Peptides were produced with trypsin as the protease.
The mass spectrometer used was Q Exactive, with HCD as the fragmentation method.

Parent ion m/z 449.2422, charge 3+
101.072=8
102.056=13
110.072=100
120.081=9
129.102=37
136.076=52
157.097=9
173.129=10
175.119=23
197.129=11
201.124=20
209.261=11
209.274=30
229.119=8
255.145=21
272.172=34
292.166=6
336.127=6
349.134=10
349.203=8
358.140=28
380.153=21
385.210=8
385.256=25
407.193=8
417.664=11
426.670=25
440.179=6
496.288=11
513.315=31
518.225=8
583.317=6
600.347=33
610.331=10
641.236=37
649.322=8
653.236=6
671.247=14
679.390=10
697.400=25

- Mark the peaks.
  175.12 [y1 +R]; 272.17 [y2 +P]; 385.26 [y3 +L]; 513.32 [y4 +Q]; 600.35 [y5 +S]; 697.40 [y6 +P]; 349.20 [y6^2]; 292.17 [b2 +YK]; 407.19 [b3 +D]; 649.32 [b5 +LE]; 255.15 [y2-NH3]; 496.29 [y4-NH3]; 583.32 [y5-NH3]; 679.39 [y6-H2O]; 101.07 [imm(Q)]; 102.06 [imm(E)]; 136.08 [imm(Y)]

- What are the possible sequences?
  YKDLEPSQLPR
Match confidence: 0.98

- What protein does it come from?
  Phosphoglycerate mutase (BOX15_Mlig015371g1, A0A267EKS2), residues 148 to 158; it is shared, with other genes numbering 4.

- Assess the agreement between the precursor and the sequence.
  Computed m/z 449.2419, giving +0.7 ppm error.

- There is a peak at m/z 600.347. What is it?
  mz=600.347; ion=y5; description=the last 5 residues (SQLPR), charge 1+